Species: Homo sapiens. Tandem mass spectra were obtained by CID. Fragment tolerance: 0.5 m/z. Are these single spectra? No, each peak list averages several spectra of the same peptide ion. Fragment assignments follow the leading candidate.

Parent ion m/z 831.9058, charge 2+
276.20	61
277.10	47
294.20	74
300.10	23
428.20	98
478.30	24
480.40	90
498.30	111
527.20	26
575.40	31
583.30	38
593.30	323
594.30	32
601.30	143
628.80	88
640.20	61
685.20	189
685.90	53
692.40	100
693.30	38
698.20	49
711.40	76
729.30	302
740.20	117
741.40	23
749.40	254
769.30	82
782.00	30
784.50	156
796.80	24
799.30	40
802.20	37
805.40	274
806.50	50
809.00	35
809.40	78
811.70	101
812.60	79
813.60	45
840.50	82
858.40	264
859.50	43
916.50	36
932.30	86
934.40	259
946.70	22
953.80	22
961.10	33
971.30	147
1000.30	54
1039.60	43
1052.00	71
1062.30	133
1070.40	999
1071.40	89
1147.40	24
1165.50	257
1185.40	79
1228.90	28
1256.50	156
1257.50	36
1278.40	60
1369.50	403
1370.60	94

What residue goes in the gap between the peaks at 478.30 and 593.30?
The residue mass of aspartate (D) is 115.03, which matches the gap of 115.00.

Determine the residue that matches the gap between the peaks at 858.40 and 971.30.
A gap of 112.90 fits leucine or isoleucine (L/I), residue mass 113.08.

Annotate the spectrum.
1070.40 is b_11, 1369.50 is b_14, 593.30 is y_5, 729.30 is b_8, 805.40 is y_7, 858.40 is b_9, 934.40 is y_8, 1165.50 is y_11, 1256.50 is b_13, 971.30 is b_10, 601.30 is b_6, 1062.30 is y_10, 498.30 is b_5, 692.40 is y_6, 1370.60 is b_14 isotope, 1071.40 is b_11 isotope, 840.50 is b_9-H2O, 1185.40 is b_12, 711.40 is b_8-H2O, 294.20 is y_2, 640.20 is b_7-H2O, 276.20 is y_2-H2O, 806.50 is y_7 isotope, 859.50 is b_9 isotope, 693.30 is y_6 isotope, 583.30 is b_6-H2O, 1257.50 is b_13 isotope, 916.50 is y_8-H2O, 594.30 is y_5 isotope, 1147.40 is y_11-H2O, 478.30 is y_4

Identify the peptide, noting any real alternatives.
GPETLCGAELVDALQF (confidence 0.99)

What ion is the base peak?
The ion b_11 gives the peak at m/z 1070.40; it corresponds to the first 11 residues (GPETLCGAELV), charge 1+.

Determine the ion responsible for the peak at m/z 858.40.
That peak, m/z 858.40, is b_9: the first 9 residues (GPETLCGAE), charge 1+.

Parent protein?
Insulin-like growth factor 1 (IGF1, P05019), residues 49 to 64.

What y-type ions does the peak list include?
y2, y4, y5, y6, y7, y8, y10 and y11.